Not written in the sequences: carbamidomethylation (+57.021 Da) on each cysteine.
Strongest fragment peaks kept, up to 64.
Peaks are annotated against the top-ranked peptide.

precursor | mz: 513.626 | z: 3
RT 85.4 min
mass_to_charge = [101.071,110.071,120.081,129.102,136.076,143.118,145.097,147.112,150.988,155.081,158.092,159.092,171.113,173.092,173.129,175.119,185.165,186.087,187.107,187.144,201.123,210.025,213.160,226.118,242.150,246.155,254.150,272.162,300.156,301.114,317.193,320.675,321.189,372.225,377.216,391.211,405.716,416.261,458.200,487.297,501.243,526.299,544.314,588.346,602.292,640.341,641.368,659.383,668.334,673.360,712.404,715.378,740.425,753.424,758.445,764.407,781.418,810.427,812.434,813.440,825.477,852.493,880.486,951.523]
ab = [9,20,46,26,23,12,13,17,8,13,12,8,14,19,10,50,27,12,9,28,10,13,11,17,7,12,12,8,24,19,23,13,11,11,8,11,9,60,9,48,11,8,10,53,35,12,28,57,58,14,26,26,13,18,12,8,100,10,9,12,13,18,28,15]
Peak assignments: {"143.118": "int(VA-CO)", "145.097": "int(AT-CO)", "155.081": "int(AT-H2O)", "158.092": "y1-NH3", "171.113": "int(VA)", "173.092": "int(AT)", "175.119": "y1", "185.165": "int(LV-CO)", "213.160": "int(LV)", "242.150": "int(AVA)", "246.155": "y2", "254.150": "int(VAT-H2O)", "272.162": "int(VAT)", "317.193": "y3", "321.189": "y7-H2O++", "391.211": "b7++", "416.261": "y4", "458.200": "b4", "487.297": "y5", "588.346": "y6", "640.341": "a6", "641.368": "y7-H2O", "659.383": "y7", "668.334": "b6", "753.424": "a7", "758.445": "y8", "781.418": "b7", "852.493": "a8", "880.486": "b8", "951.523": "b9"}
Best hit: N(deam)GERPILVATAVAAR (0.90)
PTMs: deamidation on N1
Elemental formula: C66H115N21O21
Explained intensity: 59%
Backbone bonds with an ion: 10 of 14
Protein match: RNA helicase (DPMN_135998, A0A9D4JDD9)
Neutral mass: 1537.856 Da
Stretches of unproven order: N1-R4, P5-I6

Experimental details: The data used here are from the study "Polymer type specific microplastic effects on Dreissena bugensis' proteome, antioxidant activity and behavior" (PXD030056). The sample under study is from Dreissena rostriformis bugensis. Sample conditions: material: digestive gland. The proteins had been digested by trypsin. The spectra were recorded on Q Exactive HF-X.